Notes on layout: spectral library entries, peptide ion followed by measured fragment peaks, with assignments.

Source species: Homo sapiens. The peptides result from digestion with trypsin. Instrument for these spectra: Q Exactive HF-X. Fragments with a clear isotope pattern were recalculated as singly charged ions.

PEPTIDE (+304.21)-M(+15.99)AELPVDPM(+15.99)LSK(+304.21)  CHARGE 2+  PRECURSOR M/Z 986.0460
831.527[100] [y5-CH4SO];702.379[59];452.283[54];230.170[52];451.320[51] [y1]
895.526[49] [y5];305.214[47] [intact tag];701.417[46] [b4-CH4SO];1012.565[45] [b7-CH4SO];588.332[42] [b3-CH4SO]
1829.974[35];652.330[34] [b3];615.347[33];1142.675[33] [y8-CH4SO];765.416[30] [b4]
1843.083[28];801.447[23];424.288[22];175.119[22];1076.563[22] [b7]
538.353[19] [y2];2110.099[14];1686.955[14];233.180[14];388.288[13]
773.453[13];684.367[13];601.332[13];452.252[13] [b1];323.225[12]
232.177[12];300.442[11];783.436[11];954.058[11];587.354[11]
946.557[10] [y6-CH4SO];1206.672[10] [y8];388.252[10];1611.944[9];887.498[9]
276.216[9];301.150[9];651.436[9] [y3];110.072[9];674.383[8]
673.423[8];548.375[8];312.155[7];309.189[7];138.055[7]
459.289[7] [b2-CH4SO];1238.662[7];404.284[7];560.339[7];472.253[6]
954.548[6];1681.942[6];969.538[6];737.419[6] [a4];136.076[6]
348.257[5];198.076[5];248.194[5];173.150[5]
Probability: 99%

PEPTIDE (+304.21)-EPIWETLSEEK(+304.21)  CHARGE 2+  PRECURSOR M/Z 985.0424
434.258[100] [b1];451.320[51] [y1];305.214[36] [intact tag];796.439[33] [y4];230.170[31]
644.395[30] [b3];406.263[28] [a1];1969.071[26] [precursor];1535.830[25] [y10];1812.957[24]
1010.570[20] [y6];959.516[20] [b5];580.363[19] [y2];1325.693[17] [y8];1807.943[15]
616.400[14] [a3];323.225[14];909.522[12] [y5];175.119[12];709.406[11] [y3]
1139.617[11] [y7];531.312[11] [b2];830.476[11] [b4];233.180[11];110.072[10]
1060.567[10] [b6];120.081[10];388.289[9];183.150[9] [int(PI-CO)];211.144[9] [int(PI)]
272.172[8];159.092[8] [immonium W];526.266[8] [int(PIWE)];627.315[7] [int(PIWET)];232.177[7]
418.300[7];300.446[6];609.305[6];802.480[6] [a4];1173.646[5] [b7]
138.055[5];397.224[5] [int(PIW)];136.076[4];1042.553[4] [b6-H2O];1052.489[4]
404.284[4];1260.678[4] [b8];348.258[4];232.141[4];304.231[4]
562.354[3] [y2-H2O];722.388[3];390.304[3];179.170[3];173.150[3]
538.352[3];433.254[3];1121.598[3] [y7-H2O];1371.714[3] [b9-H2O];1517.813[3] [y10-H2O]
1155.636[3] [b7-H2O];605.396[3];158.093[3];176.160[3]
Probability: 99%